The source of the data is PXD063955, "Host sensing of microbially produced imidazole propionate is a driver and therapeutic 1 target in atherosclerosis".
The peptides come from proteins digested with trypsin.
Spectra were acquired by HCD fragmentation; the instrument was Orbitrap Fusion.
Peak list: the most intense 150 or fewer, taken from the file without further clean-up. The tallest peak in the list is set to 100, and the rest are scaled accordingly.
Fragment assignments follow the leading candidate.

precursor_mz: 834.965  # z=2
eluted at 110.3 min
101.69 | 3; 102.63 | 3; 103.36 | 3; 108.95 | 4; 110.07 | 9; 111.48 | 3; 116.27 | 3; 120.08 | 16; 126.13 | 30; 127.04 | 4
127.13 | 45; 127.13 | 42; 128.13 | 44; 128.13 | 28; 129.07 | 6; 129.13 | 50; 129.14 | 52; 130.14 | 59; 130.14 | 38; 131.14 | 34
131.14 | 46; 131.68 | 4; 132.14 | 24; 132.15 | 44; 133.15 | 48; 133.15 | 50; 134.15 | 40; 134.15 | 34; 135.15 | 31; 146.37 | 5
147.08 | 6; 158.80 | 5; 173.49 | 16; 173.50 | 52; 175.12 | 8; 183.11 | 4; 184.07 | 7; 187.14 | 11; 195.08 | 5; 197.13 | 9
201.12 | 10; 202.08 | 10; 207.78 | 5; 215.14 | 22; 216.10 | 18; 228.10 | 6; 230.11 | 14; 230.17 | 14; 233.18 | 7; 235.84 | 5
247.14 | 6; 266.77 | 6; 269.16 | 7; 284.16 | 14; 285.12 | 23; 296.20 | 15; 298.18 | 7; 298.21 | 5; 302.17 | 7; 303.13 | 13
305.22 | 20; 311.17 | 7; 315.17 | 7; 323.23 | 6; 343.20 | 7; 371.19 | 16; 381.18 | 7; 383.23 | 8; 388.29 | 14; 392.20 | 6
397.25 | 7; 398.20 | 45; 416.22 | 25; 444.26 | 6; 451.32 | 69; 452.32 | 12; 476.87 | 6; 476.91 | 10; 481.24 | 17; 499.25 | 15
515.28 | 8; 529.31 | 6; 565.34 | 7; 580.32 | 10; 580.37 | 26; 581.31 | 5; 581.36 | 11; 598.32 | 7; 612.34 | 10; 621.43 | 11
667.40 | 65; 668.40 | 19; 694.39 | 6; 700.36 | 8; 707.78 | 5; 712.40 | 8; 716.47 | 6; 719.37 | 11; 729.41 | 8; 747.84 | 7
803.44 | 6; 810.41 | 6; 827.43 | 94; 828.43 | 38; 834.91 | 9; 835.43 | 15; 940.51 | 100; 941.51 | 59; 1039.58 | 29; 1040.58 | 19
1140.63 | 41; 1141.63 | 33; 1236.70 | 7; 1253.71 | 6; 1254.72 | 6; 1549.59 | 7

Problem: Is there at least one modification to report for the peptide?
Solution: Yes, it bears carbamidomethylation on C9 and a TMTpro tag on K12.

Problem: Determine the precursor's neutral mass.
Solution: First m/z − 1.00728, then × 2: 1667.915 Da.

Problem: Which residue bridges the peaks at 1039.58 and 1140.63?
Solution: Between the peaks lies a gap of 101.05, matching threonine (T), for which the residue mass is 101.05.

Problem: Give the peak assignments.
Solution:
451.32	y1+ +K(tmtpro)
580.37	y2+ +E
667.40	y3+ +S
827.43	y4+ +C(cam)
940.51	y5+ +L
1039.58	y6+ +V
1140.63	y7+ +T
1253.71	y8+ +L
215.14	b2+ +IT
416.22	b4+ +NS
729.41	b7+ +LTV
197.13	b2-H2O+
311.17	b3-H2O+
398.20	b4-H2O+
612.34	b6-H2O+
187.14	a2+
183.11	internal-SL-H2O
184.07	internal-NS-H2O
201.12	internal-SL
202.08	internal-NS
216.10	internal-TN
284.16	internal-SLT-H2O
285.12	internal-TNS-H2O
302.17	internal-SLT
303.13	internal-TNS
315.17	internal-NSL
305.22	tag ion
126.13	reporter
127.13	reporter
127.13	reporter
128.13	reporter
128.13	reporter
129.13	reporter
129.14	reporter
130.14	reporter
130.14	reporter
131.14	reporter
131.14	reporter
132.14	reporter
132.15	reporter
133.15	reporter
133.15	reporter
134.15	reporter
134.15	reporter
135.15	reporter
452.32	y1+ 13C
581.36	y2+ 13C
668.40	y3+ 13C
828.43	y4+ 13C
941.51	y5+ 13C
1040.58	y6+ 13C
1141.63	y7+ 13C
1254.72	y8+ 13C

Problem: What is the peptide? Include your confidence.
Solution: ITNSLTVLC(cam)SEK(tmtpro)
Reliability: 98%
Other candidates: n/a